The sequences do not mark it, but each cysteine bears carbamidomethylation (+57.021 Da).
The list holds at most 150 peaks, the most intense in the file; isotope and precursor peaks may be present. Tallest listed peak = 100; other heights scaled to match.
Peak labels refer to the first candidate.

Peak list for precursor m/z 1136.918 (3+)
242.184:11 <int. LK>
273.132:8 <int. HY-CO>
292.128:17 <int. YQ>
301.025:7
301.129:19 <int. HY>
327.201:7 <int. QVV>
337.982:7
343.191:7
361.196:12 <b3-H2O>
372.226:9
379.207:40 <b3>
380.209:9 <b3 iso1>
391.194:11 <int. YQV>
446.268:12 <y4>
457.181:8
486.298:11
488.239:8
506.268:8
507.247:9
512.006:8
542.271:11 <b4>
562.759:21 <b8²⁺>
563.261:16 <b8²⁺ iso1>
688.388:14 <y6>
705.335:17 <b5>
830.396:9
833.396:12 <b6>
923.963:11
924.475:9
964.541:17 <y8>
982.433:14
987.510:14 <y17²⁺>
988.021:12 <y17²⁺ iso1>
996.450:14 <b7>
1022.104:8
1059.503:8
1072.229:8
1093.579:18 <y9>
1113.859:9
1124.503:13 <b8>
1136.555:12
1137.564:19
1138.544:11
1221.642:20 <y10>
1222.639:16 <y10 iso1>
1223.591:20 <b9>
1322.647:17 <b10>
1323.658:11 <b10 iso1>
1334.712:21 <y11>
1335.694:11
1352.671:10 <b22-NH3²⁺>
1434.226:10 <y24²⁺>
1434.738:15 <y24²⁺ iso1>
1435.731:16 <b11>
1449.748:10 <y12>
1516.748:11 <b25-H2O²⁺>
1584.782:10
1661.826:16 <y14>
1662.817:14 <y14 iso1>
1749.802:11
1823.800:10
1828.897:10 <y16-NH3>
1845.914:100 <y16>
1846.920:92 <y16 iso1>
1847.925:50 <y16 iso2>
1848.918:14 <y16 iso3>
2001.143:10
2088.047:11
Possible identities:
1) LQHYYQYQVVLKPSPDDIQELYLESLAR, near certain
Mods: none; Theoretical neutral mass: 3407.7402 Da; Matched intensity: 75%; Bonds covered: 18 of 27; Protein: Glycine--tRNA ligase alpha subunit (glyQ, A0A0K2GF60); Residues: 71-98; Protein's organism: Nitrospira moscoviensis; Neutral mass: 3407.732 Da; Residues whose order the peaks leave open: L1-H3, P13-S14, P15-D16, L21-Y22, L23-E24, S25-R28

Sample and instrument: organism=Nitrospira moscoviensis. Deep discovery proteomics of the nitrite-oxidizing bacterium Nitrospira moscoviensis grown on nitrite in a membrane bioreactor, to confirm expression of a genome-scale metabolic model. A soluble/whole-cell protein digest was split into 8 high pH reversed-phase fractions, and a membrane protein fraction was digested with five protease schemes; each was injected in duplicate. The peptides come from proteins digested with trypsin. Spectra were acquired on Q Exactive.